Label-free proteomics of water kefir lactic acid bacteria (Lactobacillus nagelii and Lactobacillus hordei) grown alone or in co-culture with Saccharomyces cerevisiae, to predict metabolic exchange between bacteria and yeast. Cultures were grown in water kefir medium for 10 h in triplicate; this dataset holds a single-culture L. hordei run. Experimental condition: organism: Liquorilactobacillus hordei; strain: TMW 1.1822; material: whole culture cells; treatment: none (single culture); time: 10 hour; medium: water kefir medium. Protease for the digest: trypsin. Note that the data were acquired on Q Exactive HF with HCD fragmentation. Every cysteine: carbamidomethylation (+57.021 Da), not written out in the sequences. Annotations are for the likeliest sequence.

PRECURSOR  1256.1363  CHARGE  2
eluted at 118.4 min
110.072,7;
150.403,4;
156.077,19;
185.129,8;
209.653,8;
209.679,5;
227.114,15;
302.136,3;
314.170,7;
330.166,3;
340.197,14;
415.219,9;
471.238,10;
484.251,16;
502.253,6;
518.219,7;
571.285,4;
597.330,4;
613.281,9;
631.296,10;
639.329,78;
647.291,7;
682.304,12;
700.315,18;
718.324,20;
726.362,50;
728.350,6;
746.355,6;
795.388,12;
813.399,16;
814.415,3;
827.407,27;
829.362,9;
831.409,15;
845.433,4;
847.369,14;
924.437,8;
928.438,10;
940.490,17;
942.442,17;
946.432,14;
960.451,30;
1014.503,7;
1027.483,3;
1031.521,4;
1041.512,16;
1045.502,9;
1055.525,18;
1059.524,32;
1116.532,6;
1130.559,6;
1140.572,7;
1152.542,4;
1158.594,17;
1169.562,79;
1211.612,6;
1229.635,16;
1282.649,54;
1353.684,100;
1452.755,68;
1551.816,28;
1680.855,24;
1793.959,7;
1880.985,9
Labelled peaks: 1353.684 is y13+ | 1169.562 is y11+ | 639.329 is y6+ | 1452.755 is y14+ | 1282.649 is y12+ | 726.362 is y7+ | 1059.524 is b10+ | 960.451 is b9+ | 1551.816 is y15+ | 827.407 is y8+ | 1680.855 is y16+ | 718.324 is b7+ | 156.077 is y1+ | 1055.525 is y10+ | 700.315 is b7-H2O+ | 942.442 is b9-H2O+ | 940.490 is y9+ | 1158.594 is b11+ | 813.399 is b8-H2O+ | 1041.512 is b10-H2O+ | 1229.635 is b12+ | 831.409 is b8+ | 227.114 is y2+ | 340.197 is y3+ | 471.238 is y4+ | 631.296 is b6+ | 415.219 is b4+ | 1880.985 is y18+ | 613.281 is b6-H2O+ | 185.129 is b2+ | 1140.572 is b11-H2O+ | 1793.959 is y17+ | 314.170 is b3+ | 110.072 is H immonium | 502.253 is b5+ | 1211.612 is b12-H2O+ | 1031.521 is a10+ | 1152.542 is y11-NH3+ | 302.136 is int AET | 330.166 is int ESL
Proposed sequence: IAETSESLEVVAINDLTSPAMLAH
Assignment confidence: high
Mods: none; Error: +0.2 ppm; Matched intensity: 83%; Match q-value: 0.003; Measured neutral mass: 2510.258 Da; Order not fixed by the main ion series: I1-A2, P19-A20